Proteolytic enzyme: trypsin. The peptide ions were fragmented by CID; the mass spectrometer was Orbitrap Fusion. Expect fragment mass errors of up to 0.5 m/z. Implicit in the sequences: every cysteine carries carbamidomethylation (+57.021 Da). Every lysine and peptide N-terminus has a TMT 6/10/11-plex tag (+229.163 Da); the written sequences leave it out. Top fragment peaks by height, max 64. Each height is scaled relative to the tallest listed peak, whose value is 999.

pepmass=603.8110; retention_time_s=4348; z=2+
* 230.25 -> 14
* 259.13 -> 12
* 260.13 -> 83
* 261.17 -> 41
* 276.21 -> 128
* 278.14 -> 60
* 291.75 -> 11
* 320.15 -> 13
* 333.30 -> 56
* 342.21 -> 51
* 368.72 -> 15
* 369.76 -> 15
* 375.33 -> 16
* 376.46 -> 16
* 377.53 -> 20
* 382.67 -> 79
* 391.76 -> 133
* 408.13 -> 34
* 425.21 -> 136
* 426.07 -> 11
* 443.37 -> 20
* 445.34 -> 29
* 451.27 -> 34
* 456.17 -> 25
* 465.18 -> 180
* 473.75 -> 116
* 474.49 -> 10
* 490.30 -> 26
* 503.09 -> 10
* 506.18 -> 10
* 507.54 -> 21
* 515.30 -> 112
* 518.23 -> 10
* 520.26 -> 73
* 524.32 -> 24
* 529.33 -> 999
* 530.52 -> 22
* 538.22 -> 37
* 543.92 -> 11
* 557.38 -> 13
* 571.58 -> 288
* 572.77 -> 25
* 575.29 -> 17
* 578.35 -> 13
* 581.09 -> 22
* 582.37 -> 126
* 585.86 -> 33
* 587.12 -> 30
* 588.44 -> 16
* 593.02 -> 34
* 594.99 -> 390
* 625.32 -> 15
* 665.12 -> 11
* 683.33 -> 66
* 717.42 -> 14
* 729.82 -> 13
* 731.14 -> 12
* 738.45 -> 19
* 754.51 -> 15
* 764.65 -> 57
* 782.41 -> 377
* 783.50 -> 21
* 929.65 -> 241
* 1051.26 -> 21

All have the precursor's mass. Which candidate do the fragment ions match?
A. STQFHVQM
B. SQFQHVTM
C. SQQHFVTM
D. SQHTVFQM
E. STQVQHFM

Selected: D, SQHTVFQM.

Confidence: confident, 99%
Marked peaks:
  278.14 y2
  425.21 y3
  524.32 y4
  445.34 b2
  582.37 b3
  683.33 b4
  342.21 b4(2+)
  782.41 b5
  391.76 b5(2+)
  929.65 b6
  465.18 b6(2+)
  529.33 b7(2+)
  260.13 y2-H2O
  408.13 y3-NH3
  594.99 precursor-H2O(2+)
  426.07 y3 iso1
  783.50 b5 iso1